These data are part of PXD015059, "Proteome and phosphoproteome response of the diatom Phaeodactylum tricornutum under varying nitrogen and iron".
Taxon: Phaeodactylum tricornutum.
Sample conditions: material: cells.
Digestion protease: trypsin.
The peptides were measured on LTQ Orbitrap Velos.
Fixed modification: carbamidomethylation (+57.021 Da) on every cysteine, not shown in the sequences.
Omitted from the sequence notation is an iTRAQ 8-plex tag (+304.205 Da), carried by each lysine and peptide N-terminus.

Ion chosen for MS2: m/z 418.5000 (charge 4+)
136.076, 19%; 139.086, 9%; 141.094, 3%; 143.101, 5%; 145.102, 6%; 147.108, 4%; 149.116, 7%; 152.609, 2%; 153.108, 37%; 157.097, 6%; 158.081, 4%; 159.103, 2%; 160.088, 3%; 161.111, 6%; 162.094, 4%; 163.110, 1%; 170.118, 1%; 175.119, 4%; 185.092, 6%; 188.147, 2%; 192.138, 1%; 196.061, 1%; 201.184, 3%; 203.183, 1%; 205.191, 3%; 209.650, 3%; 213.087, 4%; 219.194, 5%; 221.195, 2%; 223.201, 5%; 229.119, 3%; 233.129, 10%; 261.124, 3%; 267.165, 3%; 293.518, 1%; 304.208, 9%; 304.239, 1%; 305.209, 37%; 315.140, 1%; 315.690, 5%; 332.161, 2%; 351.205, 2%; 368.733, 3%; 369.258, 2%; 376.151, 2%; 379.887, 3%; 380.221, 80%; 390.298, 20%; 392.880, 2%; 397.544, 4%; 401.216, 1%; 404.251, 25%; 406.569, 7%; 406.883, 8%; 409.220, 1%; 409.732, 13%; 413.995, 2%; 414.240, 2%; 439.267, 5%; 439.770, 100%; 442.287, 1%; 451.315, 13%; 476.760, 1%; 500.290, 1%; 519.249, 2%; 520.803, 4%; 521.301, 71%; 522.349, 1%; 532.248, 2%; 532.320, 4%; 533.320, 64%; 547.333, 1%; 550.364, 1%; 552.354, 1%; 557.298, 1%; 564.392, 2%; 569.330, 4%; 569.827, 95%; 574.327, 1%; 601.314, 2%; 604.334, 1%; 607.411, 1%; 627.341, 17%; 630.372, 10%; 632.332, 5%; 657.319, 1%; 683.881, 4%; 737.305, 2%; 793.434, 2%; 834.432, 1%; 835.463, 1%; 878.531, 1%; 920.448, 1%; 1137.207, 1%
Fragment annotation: 175.119: y1 +R, 607.411: y2 +K, 304.208: y2 2+, 368.733: y3 2+ +E, 404.251: y4 2+ +A, 878.531: y5 +A, 439.770: y5 2+, 293.518: y5 3+, 521.301: y6 2+ +Y, 569.827: y7 2+ +P, 380.221: y7 3+, 627.341: y8 2+ +D, 533.320: b2 +LD, 630.372: b3 +P, 793.434: b4 +Y, 390.298: a1, 413.995: prec-H2O 4+, 414.240: prec-NH3 4+, 185.092: DP-CO internal, 213.087: DP internal, 233.129: PY-CO internal, 261.124: PY internal, 332.161: PYA internal, 376.151: DPY internal, 136.076: immonium Y, 305.209: intact tag
Top candidate: LDPYAAEKR, probability 99%
PTMs: only the fixed ones
Precursor mass error: +5.7 ppm
Share of listed intensity explained: 70%
Backbone bonds with an ion: 8 of 8
Source protein: Large ribosomal subunit protein uL4 C-terminal domain-containing protein (PHATRDRAFT_bd977, B7S3I7)
Organism: Phaeodactylum tricornutum
Neutral mass: 1669.971 Da